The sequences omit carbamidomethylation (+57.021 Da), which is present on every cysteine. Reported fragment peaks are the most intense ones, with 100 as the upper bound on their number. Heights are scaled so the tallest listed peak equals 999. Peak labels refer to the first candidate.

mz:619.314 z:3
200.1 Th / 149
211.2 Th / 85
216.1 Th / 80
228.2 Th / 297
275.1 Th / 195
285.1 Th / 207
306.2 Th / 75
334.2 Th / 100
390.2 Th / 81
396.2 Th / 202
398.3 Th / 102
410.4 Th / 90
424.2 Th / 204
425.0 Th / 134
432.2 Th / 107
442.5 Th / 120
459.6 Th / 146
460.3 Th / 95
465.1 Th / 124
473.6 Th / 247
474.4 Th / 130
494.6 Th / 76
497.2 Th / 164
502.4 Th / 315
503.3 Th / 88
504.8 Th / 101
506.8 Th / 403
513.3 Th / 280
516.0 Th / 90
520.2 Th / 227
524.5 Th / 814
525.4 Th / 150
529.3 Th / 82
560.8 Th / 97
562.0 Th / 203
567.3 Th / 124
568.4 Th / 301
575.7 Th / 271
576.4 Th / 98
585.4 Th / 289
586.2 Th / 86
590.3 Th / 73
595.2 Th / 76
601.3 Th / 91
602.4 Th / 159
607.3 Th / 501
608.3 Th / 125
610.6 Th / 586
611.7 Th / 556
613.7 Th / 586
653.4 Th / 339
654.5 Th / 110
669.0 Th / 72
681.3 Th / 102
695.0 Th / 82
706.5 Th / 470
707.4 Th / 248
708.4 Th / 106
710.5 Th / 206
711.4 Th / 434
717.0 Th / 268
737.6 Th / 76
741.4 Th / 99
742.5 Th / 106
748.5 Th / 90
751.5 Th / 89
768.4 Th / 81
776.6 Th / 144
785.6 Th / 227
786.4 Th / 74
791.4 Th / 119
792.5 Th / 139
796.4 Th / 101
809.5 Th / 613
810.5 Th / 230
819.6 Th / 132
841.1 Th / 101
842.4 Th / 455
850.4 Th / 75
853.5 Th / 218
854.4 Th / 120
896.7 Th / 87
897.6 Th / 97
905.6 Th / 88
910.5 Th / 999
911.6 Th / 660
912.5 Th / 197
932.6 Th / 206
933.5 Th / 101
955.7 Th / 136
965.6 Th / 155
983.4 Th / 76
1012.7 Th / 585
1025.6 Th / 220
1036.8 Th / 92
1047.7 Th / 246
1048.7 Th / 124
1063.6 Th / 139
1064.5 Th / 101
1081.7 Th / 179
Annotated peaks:
424.2,b4
502.4,b10++
524.5,y9++
575.7,b11++
590.3,y5-NH3
607.3,y5
608.3,y5 isotope
613.7,precursor-H2O+++
669.0,b13++
706.5,y6
707.4,y6 isotope
710.5,b7
717.0,y13++
785.6,y14++
809.5,b8
810.5,b8 isotope
853.5,y7
854.4,y7 isotope
910.5,y8
911.6,y8 isotope
1047.7,y9
1048.7,y9 isotope
Match: TGQHTNAVHGFVSMLTR
Probability correct: 0.99
Other contenders: n/a
Mods: none | Chemical formula: C79H126N26O24S | Monoisotopic mass: 1854.9159 Da | Matched intensity: 38% | Measured neutral mass: 1854.920 Da | Order not shown by the fragments: T1-Q3, T5-A7, M14-R17

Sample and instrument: Source organism: Cutibacterium granulosum DSM 20700. Digestion of the proteins employed trypsin. MS/MS on Orbitrap Fusion Lumos, fragmentation by CID. The fragment scans are low resolution (about ±0.5 m/z).